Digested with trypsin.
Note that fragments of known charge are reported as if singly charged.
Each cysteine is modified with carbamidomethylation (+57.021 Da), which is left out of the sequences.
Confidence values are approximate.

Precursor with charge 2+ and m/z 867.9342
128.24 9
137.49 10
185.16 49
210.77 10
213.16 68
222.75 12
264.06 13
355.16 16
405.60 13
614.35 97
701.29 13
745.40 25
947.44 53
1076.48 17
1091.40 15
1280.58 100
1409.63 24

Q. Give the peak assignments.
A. 614.35 y5, 745.40 y6 +M, 947.44 y8 +SD, 1076.48 y9 +E, 1280.58 y11 +GF, 1409.63 y12 +E, 213.16 b2 +VL, 185.16 a2, 355.16 int(PEQ)

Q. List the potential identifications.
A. VLIEGFESDMPEQLK (very strong, 99%)

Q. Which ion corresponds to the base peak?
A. Ion: y11. m/z: 1280.58. Corresponds to the last 11 residues (GFESDMPEQLK), charge 1+.

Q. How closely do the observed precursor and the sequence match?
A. Error -0.4 ppm vs. calculated m/z 867.9346.

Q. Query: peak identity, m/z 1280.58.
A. m/z 1280.58 is due to y11, that is, the last 11 residues (GFESDMPEQLK), charge 1+.